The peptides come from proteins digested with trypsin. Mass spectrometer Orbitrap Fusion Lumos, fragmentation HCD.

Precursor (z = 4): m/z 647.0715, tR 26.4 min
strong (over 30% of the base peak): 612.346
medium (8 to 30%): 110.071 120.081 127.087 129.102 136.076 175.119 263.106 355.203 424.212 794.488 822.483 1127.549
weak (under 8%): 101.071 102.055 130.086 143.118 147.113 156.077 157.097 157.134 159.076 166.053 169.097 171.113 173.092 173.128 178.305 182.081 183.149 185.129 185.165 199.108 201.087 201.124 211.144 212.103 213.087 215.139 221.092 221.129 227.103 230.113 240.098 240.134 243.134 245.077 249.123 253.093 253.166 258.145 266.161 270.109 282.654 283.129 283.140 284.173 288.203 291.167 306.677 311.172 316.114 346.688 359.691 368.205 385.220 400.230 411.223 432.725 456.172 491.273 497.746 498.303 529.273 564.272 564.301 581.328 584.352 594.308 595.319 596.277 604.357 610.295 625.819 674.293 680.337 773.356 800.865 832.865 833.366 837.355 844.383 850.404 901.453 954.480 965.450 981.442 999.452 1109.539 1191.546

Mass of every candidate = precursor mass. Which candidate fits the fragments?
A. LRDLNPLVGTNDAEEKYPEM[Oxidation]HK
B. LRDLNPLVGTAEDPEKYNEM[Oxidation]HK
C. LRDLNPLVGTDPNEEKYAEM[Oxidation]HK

Choose B, LRDLNPLVGTAEDPEKYNEM[Oxidation]HK.

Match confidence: 99%
Peak annotations: y(1)+ at 147.113 | y(2)+ at 284.173 | y(5)+ at 674.293 | y(6)+ at 837.355 | y(7)+ at 965.450 | y(9)+ at 1191.546 | y(9)++ at 596.277 | y(14)++ at 832.865 | b(3)+ at 385.220 | b(4)+ at 498.303 | b(5)+ at 612.346 | b(5)++ at 306.677 | b(6)++ at 355.203 | b(7)+ at 822.483 | y(1)-H2O+ at 129.102 | y(1)-NH3+ at 130.086 | y(2)-H2O+ at 266.161 | y(5)-CH4SO+ at 610.295 | y(6)-CH4SO+ at 773.356 | y(7)-CH4SO+ at 901.453 | y(9)-CH4SO+ at 1127.549 | y(14)-CH4SO++ at 800.865 | b(2)-NH3+ at 253.166 | b(2)-NH3++ at 127.087 | b(5)-NH3+ at 595.319 | b(6)-NH3++ at 346.688 | a(5)+ at 584.352 | a(7)+ at 794.488 | int VG at 157.097 | int GT at 159.076 | int TA at 173.092 | int PL-CO at 183.149 | int PE-CO at 199.108 | int AE at 201.087 | int PL at 211.144 | int NP at 212.103 | int DP at 213.087 | int PE at 227.103 | int GTA at 230.113 | int EK-H2O at 240.134 | int ED at 245.077 | int EK at 258.145 | int AED at 316.114 | E immonium at 102.055 | H immonium at 110.071 | Y immonium at 136.076 | y(14)++ iso1 at 833.366